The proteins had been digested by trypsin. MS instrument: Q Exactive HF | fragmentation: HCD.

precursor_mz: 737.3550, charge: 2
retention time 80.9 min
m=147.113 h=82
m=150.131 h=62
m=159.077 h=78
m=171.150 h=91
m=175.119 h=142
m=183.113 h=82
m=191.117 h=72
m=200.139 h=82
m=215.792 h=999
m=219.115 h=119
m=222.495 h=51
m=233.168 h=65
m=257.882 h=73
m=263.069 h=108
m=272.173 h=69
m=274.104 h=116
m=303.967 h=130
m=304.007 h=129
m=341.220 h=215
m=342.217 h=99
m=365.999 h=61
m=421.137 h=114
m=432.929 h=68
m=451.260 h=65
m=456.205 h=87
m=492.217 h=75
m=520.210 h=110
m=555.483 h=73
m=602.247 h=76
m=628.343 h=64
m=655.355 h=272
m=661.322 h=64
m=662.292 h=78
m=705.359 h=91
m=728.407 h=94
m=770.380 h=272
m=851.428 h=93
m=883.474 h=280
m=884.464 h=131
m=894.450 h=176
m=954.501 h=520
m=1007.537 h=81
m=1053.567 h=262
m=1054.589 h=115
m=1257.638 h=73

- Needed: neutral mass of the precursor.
  By the relation M = (m/z − 1.00728) × 2, M is 1472.695 Da.

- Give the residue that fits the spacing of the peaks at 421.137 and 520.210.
  The spacing of 99.073 matches valine (V), whose residue mass is 99.068.

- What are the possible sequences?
  SADM(+15.99)VALDGFIYR
Est. probability: 0.99
Also possible: none in contention

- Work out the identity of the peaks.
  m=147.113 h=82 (none)
m=150.131 h=62 (none)
m=159.077 h=78 (b2)
m=171.150 h=91 (none)
m=175.119 h=142 (y1)
m=183.113 h=82 (none)
m=191.117 h=72 (none)
m=200.139 h=82 (none)
m=215.792 h=999 (none)
m=219.115 h=119 (none)
m=222.495 h=51 (none)
m=233.168 h=65 (none)
m=257.882 h=73 (none)
m=263.069 h=108 (none)
m=272.173 h=69 (none)
m=274.104 h=116 (b3)
m=303.967 h=130 (none)
m=304.007 h=129 (none)
m=341.220 h=215 (none)
m=342.217 h=99 (none)
m=365.999 h=61 (none)
m=421.137 h=114 (b4)
m=432.929 h=68 (none)
m=451.260 h=65 (y3)
m=456.205 h=87 (b5-CH4SO)
m=492.217 h=75 (none)
m=520.210 h=110 (b5)
m=555.483 h=73 (none)
m=602.247 h=76 (none)
m=628.343 h=64 (none)
m=655.355 h=272 (y5)
m=661.322 h=64 (none)
m=662.292 h=78 (none)
m=705.359 h=91 (parent-CH4SO++)
m=728.407 h=94 (none)
m=770.380 h=272 (y6)
m=851.428 h=93 (none)
m=883.474 h=280 (y7)
m=884.464 h=131 (none)
m=894.450 h=176 (none)
m=954.501 h=520 (y8)
m=1007.537 h=81 (none)
m=1053.567 h=262 (y9)
m=1054.589 h=115 (none)
m=1257.638 h=73 (none)

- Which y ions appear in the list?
  y1, y3, y5, y6, y7, y8 and y9.

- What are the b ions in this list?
  b2, b3, b4 and b5.

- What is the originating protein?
  Kelch repeat and BTB domain containing 11 (KBTBD11, E1BF13), residues 505 to 517.